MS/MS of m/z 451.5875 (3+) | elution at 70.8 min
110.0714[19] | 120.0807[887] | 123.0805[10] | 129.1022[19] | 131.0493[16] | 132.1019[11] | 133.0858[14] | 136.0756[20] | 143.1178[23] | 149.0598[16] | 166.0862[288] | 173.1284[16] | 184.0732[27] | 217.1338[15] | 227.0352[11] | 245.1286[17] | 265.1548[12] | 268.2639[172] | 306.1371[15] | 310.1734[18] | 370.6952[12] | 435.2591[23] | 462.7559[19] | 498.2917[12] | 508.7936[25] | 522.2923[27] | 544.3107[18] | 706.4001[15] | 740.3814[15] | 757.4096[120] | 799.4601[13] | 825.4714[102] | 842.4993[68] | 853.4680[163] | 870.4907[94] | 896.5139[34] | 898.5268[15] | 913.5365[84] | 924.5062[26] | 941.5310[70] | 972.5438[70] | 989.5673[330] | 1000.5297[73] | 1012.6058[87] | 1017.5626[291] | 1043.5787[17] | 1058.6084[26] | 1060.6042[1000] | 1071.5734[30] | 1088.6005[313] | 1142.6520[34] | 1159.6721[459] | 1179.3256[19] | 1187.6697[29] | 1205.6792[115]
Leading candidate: FPARERLFAVF
Confidence: 0.99
Not ruled out: none
Modifications: none; Calculated mass: 1351.7401 Da; Precursor error: +0.4 ppm; Backbone bonds with an ion: 7 of 10; Source protein: Plexin-D1 (PLXND1, Q9Y4D7); Species: Homo sapiens; Precursor neutral mass: 1351.741 Da
Matched peaks: 1060.60 a9, 120.08 imm(F), 1159.67 a10, 989.57 a8, 1088.60 b9, 1017.56 b8, 166.09 y1, 853.47 b7-NH3, 757.41 b6, 1205.68 y10, 870.49 b7, 1000.53 b8-NH3, 842.50 a7, 1071.57 b9-NH3, 1187.67 b10, 245.13 b2, 217.13 a2, 740.38 b6-NH3, 370.70 b6-NH3++, 265.15 y2

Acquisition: Biological source: Homo sapiens. These peptides were analyzed without prior protease digestion. Run on orbitrap.